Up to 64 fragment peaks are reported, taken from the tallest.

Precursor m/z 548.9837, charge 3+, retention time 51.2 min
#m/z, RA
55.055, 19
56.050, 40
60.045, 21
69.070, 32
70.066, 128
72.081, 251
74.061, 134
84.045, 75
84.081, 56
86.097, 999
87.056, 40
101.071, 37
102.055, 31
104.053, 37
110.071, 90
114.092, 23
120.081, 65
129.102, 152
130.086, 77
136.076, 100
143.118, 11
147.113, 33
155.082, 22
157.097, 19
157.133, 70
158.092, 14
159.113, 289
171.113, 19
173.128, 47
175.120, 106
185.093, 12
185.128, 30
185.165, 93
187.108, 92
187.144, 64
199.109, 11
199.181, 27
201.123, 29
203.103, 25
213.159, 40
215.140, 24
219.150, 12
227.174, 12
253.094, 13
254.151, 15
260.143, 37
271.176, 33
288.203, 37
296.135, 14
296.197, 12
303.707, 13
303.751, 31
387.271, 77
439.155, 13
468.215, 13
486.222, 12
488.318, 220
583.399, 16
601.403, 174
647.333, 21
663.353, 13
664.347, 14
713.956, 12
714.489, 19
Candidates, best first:
- SVMKPTEGTILTVIR (confidence 99%)
PTMs: none
Chemical formula: C72H129N19O22S
Monoisotopic mass: 1643.9280 Da
Bond coverage: 7 of 14
Fragment matches: imm L/I (86.10), a2 (159.11), imm V (72.08), y4 (488.32), y5 (601.40), imm T (74.06), imm P (70.07), y1 (175.12), internal VI-28 (185.17), b2 (187.11), y3 (387.27), imm E-18 (84.05), internal TI-28 (187.14), imm K-17 (84.08), internal TV-28 (173.13), internal VI (213.16), imm M (104.05), internal MK (260.14), y2 (288.20), y2-17 (271.18), imm E (102.06), internal TV (201.12), internal IL-28 (199.18), internal TI (215.14), a1 (60.05), internal PT-28 (171.11), y6 (714.49), y5-18 (583.40), y1-17 (158.09), internal IL (227.17), internal PTEGT (486.22), internal PT (199.11)

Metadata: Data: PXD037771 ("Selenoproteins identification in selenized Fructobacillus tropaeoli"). The sample material stems from Fructobacillus tropaeoli. Sample conditions: strain: CRL 2034; material: cell-free extract; medium: MRSf; time: 24 h growth; extract: size-exclusion chromatography selenium peak fraction, trypsin digest. Digest: trypsin. MS2 spectra: HCD, acquired on Q Exactive HF.